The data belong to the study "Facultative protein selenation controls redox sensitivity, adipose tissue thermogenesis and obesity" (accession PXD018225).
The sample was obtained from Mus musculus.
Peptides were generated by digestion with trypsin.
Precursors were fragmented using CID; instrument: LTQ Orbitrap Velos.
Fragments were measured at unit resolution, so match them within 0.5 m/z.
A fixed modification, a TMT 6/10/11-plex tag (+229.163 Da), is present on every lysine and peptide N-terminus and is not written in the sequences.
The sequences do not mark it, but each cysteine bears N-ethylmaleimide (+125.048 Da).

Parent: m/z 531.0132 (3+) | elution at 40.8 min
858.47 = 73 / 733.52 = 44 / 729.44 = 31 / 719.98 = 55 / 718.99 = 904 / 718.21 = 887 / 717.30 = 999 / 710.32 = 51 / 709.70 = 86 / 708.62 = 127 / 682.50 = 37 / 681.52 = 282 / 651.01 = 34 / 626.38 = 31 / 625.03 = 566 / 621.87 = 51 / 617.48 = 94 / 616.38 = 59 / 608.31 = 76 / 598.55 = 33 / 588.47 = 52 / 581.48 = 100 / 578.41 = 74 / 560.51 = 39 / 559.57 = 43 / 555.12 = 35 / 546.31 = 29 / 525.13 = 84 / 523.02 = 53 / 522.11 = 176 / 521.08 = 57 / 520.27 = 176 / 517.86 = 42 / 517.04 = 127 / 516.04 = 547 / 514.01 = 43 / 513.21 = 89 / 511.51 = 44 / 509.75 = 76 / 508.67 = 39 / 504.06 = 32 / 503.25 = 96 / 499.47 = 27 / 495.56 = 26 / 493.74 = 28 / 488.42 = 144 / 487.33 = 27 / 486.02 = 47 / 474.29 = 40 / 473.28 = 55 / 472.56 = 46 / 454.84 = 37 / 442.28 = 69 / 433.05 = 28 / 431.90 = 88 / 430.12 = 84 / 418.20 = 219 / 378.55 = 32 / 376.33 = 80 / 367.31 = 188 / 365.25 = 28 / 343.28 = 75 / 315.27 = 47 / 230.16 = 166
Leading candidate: LSWIEKK
Estimated probability: 95%
PTMs: only the fixed ones
Molecular formula: C67[13C]12H130N13[15N]3O17
Calculated mass: 1590.0113 Da
Matched intensity: 21%
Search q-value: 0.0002
Precursor neutral mass: 1590.018 Da
Residues the ladder does not order: none
Fragment annotation:
315.27 → a1
343.28 → b1
367.31 → y2(2+)
376.33 → y1
430.12 → b2 or b5(2+)
431.90 → y3(2+)
488.42 → y4(2+)
525.13 → parent-18(3+)
581.48 → y5(2+)
588.47 → a3
616.38 → b3
625.03 → y6(2+)
729.44 → b4
733.52 → y2
858.47 → b5